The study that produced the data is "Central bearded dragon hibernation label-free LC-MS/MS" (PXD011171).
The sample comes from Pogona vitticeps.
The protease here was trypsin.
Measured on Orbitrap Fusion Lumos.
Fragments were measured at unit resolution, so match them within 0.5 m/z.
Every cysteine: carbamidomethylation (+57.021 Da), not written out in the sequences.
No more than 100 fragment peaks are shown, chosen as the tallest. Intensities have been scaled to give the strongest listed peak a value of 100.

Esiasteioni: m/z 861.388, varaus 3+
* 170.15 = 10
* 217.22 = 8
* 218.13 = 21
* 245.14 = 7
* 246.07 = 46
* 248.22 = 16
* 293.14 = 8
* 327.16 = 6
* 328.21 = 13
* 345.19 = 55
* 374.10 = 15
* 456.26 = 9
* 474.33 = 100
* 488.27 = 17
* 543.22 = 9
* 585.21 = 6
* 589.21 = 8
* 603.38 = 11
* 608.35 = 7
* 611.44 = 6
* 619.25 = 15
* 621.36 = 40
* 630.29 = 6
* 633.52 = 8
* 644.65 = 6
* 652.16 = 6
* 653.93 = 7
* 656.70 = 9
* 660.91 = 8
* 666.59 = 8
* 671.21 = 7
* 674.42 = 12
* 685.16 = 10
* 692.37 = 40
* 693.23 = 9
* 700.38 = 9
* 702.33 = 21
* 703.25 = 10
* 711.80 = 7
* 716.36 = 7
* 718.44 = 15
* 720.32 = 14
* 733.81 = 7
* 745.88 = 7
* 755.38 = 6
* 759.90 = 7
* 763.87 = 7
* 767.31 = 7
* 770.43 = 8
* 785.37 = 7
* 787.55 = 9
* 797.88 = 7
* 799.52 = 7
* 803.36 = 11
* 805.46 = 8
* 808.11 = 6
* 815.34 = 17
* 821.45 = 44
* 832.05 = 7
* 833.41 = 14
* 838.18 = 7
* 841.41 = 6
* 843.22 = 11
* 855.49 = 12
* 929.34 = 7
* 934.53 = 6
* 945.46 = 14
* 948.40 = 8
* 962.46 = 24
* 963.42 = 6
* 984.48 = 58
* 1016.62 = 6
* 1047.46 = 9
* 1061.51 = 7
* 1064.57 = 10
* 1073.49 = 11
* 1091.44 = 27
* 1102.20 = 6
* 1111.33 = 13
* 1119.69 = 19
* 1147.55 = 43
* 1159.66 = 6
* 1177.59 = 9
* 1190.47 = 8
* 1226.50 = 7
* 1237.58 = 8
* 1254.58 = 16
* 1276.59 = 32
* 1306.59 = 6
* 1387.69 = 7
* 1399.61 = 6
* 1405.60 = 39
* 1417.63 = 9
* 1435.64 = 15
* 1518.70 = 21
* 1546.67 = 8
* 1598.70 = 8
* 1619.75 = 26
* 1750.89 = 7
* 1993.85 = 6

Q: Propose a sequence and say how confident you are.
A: NMVPFENMTLEEYYEAFPETK
P(correct): 99%

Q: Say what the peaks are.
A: 218.13 a2 | 246.07 b2 | 248.22 y2 | 327.16 b3-H2O | 328.21 b3-NH3 | 345.19 b3 | 456.26 y4-H2O | 474.33 y4 | 589.21 b5 or b10++ | 603.38 y5-H2O | 621.36 y5 | 653.93 b11++ | 674.42 y6-H2O | 692.37 y6 | 693.23 y6 isotope | 700.38 b6-H2O | 718.44 b12++ or b6 | 759.90 y12++ | 803.36 y7-H2O | 815.34 b7-NH3 | 821.45 y7 | 855.49 precursor-H2O+++ | 945.46 b8-H2O | 963.42 b8 | 984.48 y8 | 1047.46 b9-NH3 | 1064.57 b9 | 1119.69 y18++ | 1147.55 y9 | 1177.59 b10 | 1276.59 y10 | 1306.59 b11 | 1387.69 y11-H2O | 1405.60 y11 | 1417.63 b12-H2O | 1435.64 b12 | 1518.70 y12 | 1598.70 b13 | 1619.75 y13 | 1750.89 y14 | 1993.85 y16

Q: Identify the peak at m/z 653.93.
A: The peak at m/z 653.93 belongs to b11++, i.e. the first 11 residues (NMVPFENMTLE), charge 2+.